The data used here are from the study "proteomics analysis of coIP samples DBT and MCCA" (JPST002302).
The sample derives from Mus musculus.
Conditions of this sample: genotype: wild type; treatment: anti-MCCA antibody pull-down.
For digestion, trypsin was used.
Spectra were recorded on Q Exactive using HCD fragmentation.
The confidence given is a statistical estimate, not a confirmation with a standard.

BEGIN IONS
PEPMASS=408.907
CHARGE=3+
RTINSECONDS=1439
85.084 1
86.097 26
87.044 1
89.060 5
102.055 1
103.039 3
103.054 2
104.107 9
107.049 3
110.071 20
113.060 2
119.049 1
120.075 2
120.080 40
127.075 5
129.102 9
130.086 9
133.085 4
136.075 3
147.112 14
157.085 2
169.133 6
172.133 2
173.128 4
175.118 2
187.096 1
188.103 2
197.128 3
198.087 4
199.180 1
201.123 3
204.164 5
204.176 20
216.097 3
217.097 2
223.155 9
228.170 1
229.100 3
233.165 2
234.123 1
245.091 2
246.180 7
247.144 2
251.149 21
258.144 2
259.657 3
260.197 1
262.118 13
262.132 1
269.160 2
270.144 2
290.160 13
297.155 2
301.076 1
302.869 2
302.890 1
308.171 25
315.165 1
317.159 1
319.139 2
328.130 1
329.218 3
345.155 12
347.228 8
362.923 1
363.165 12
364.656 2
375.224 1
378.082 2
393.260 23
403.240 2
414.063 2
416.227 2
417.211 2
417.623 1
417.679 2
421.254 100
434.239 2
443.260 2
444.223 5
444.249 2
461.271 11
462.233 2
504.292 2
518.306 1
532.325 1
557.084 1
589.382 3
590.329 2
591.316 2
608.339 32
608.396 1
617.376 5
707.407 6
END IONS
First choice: HLGLPVFNTVK, 0.99
Backbone bonds with an ion: 9 of 10
Order taken from the database: H1-L2
Peak annotations:
mz,ion
86.097,imm(L/I)
110.071,imm(H)
120.080,imm(F)
129.102,y1-H2O
130.086,y1-NH3
147.112,y1
169.133,internal PV-CO
173.128,internal TV-CO
188.103,internal NT-CO
197.128,internal PV
198.087,internal NT-H2O
201.123,internal TV
216.097,internal NT
223.155,a2
228.170,y2-H2O
234.123,internal FN-CO
246.180,y2
247.144,internal VF
251.149,b2
259.657,b5++
262.118,internal FN
290.160,b3-H2O
297.155,internal NTV-H2O
308.171,b3
315.165,internal NTV
329.218,y3-H2O
345.155,internal FNT-H2O
347.228,y3
363.165,internal FNT
393.260,a4
421.254,b4
443.260,y4-H2O
461.271,y4
462.233,internal VFNT
518.306,b5
589.382,a6
590.329,y5-H2O
591.316,y5-NH3
608.339,y5
617.376,b6
707.407,y6